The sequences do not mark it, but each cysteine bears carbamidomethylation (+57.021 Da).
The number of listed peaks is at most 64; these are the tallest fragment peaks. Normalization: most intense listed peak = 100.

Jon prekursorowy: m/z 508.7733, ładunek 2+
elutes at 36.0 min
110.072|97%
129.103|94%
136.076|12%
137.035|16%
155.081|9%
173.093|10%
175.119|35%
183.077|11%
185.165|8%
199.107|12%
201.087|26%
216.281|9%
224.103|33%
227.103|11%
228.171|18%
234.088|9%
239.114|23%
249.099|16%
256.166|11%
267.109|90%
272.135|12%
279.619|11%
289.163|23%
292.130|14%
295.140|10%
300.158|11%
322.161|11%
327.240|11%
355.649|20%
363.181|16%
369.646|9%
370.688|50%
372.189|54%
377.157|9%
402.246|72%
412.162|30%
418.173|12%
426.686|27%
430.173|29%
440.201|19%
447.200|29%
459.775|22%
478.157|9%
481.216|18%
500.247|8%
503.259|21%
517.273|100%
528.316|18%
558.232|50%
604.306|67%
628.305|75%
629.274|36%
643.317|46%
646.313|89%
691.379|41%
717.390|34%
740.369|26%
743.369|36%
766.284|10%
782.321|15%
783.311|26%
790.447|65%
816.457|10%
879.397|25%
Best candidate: EAVITAQER, probability 0.90
PTMs: none
Precursor mass error: +2.2 ppm
Backbone bonds with an ion: 5 of 8
Protein match: Fructose-1,6-bisphosphatase isozyme 2 (Fbp2, P70695)
Neutral mass: 1015.532 Da
Stretches of unproven order: E1-A2, A6-E8
Interpreted peaks: 604.31 -> y5 | 175.12 -> y1 | 717.39 -> y6 | 201.09 -> b2 | 503.26 -> y4 | 300.16 -> b3 | 183.08 -> b2-H2O | 816.46 -> y7 | 173.09 -> a2
Likely co-fragmented peptide: VKVYGPGVAK, charge 2, m/z 509.31; its peaks: 228.17 -> b2 | 327.24 -> b3 | 528.32 -> y6 | 691.38 -> y7 | 790.45 -> y8

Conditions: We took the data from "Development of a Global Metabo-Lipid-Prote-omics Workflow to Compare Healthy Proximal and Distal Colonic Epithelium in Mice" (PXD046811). Derived from Mus musculus. Recorded for this sample: genotype: wild type; health: healthy. Cleaved with trypsin. MS instrument: Q Exactive HF-X | fragmentation: HCD.